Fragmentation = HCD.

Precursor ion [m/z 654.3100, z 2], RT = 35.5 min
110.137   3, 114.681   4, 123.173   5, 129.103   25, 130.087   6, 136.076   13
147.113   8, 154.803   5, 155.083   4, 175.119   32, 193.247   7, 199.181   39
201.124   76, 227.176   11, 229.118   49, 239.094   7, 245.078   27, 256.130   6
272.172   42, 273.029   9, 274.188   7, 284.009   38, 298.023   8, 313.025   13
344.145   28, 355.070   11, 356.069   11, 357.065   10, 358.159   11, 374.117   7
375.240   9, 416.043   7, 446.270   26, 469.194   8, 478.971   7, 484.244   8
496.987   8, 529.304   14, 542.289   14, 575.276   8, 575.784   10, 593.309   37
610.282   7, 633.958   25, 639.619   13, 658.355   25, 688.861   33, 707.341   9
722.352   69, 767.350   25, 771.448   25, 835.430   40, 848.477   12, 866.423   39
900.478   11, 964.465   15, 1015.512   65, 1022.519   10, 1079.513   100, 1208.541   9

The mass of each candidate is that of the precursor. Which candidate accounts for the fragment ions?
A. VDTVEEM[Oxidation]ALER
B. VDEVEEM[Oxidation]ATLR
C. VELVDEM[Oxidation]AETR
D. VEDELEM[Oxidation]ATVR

Answer: D

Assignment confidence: high, 99%
Fragment annotation: 175.119 y1, 274.188 y2, 375.240 y3, 446.270 y4, 593.309 y5, 722.352 y6, 835.430 y7, 964.465 y8, 1079.513 y9, 1208.541 y10, 229.118 b2, 344.145 b3, 658.355 y6-CH4SO, 900.478 y8-CH4SO, 1015.512 y9-CH4SO, 201.124 a2, 245.078 internal ED, 358.159 internal DEL, 374.117 internal EDE